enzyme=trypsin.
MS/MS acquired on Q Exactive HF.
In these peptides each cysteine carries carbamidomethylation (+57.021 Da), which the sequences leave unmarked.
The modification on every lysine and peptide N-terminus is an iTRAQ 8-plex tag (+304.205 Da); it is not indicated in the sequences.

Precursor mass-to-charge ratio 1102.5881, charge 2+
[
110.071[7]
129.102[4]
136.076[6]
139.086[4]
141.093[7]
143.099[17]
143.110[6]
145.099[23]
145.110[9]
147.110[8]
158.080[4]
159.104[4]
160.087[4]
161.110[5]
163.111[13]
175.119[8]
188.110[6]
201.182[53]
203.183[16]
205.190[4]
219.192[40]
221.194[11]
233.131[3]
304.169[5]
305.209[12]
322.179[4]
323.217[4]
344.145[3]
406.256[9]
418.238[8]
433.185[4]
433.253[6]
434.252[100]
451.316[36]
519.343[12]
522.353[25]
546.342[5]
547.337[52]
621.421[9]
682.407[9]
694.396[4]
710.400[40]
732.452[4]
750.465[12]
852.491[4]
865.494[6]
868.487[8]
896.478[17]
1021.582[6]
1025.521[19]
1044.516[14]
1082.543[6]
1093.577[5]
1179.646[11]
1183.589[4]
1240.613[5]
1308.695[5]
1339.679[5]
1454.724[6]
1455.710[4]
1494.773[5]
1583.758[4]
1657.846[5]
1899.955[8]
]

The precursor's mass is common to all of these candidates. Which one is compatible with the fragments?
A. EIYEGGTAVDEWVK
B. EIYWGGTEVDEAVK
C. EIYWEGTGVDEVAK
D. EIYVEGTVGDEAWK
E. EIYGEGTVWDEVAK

Option C.

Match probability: 99%
Ions assigned:
136.076 Imm-Y
344.145 internal VDE
406.256 a1
434.252 b1
451.316 y1
519.343 a2
522.353 y2
547.337 b2
621.421 y3
682.407 a3
710.400 b3
732.452 y4-H2O
750.465 y4
865.494 y5
868.487 a4
896.478 b4
1021.582 y7
1025.521 b5
1082.543 b6
1093.577 parent-H2O^2+
1179.646 y9
1183.589 b7
1240.613 b8
1308.695 y10
1339.679 b9
1494.773 y11
1583.758 b11
1657.846 y12